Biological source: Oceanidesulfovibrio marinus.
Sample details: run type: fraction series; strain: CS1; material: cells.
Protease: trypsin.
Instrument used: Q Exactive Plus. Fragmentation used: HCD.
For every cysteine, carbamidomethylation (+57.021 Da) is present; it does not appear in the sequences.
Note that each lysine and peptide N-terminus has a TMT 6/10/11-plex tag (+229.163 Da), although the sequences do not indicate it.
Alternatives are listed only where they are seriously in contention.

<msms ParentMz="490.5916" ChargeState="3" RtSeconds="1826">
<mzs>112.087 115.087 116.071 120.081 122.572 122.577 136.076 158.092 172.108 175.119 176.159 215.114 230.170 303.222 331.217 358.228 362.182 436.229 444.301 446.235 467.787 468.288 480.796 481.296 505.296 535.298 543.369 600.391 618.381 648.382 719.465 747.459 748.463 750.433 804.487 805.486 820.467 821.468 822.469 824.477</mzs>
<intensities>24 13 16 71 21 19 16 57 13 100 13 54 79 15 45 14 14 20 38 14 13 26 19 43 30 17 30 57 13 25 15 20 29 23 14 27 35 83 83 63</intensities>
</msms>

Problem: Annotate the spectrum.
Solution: 175.119 is y(1), 446.235 is y(4), 358.228 is b(1), 505.296 is b(2), 618.381 is b(3), 158.092 is y(1)-17, 112.087 is immonium R-17, 120.081 is immonium F, 136.076 is immonium Y, 230.170 is tag ion

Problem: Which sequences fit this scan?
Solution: QFLQYDAAER
Certainty: almost certain, 98%
Alternative assignments: -
Probable second peptide in the scan: TIVGFGR, 2+, precursor 489.80. Ions: 436.229 is y(4), 444.301 is b(2), 535.298 is y(5), 543.369 is b(3), 600.391 is b(4), 648.382 is y(6), 747.459 is b(5)